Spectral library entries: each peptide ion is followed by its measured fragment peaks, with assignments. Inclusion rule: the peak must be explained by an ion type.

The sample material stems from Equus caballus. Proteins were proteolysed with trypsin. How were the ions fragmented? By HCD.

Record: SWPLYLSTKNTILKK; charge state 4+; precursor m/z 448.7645
147.113;31 = y1|159.091;29 = imm W|246.123;100 = a2|274.118;36 = b2
275.206;19 = y2|329.182;8 = NTI internal|374.207;21 = PLY internal|388.291;17 = y3
516.824;14 = y9++|573.369;12 = y10++|654.898;18 = y11++|711.445;12 = y12++
716.465;19 = y6|1032.647;18 = y9
ID confidence: confident, 99%

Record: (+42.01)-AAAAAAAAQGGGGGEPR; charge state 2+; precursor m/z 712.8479
143.081;4 = AA internal|175.119;12 = y1|185.092;39 = b2|214.119;14 = AAA internal
228.135;4 = a3|255.145;13 = y2-NH3|256.129;93 = b3|272.172;72 = y2
285.156;3 = AAAA internal|327.166;100 = b4|398.204;82 = b5|458.233;4 = y4
469.241;48 = b6|540.277;18 = b7|572.283;4 = y6|629.298;7 = y7
686.325;35 = y8|796.377;5 = y9-H2O|797.355;11 = y9-NH3|814.380;27 = y9
885.416;43 = y10|956.454;42 = y11|1027.493;37 = y12|1098.533;25 = y13
1169.570;4 = y14
ID confidence: confident, 99%

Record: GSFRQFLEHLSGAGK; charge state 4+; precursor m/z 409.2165
145.060;31 = b2|147.113;30 = y1|186.124;37 = y2-H2O|204.134;60 = y2
223.155;10 = HL-CO internal|249.098;31 = EH-H2O internal|251.149;11 = HL internal|267.108;14 = EH internal
275.171;18 = y3|304.176;15 = FR internal|332.194;13 = y4|335.186;33 = y7++
380.193;15 = LEH internal|391.211;11 = SFR internal|419.225;100 = y5|432.237;14 = FRQ internal
448.230;11 = b4|532.309;51 = y6|669.366;17 = y7
ID confidence: confident, 99%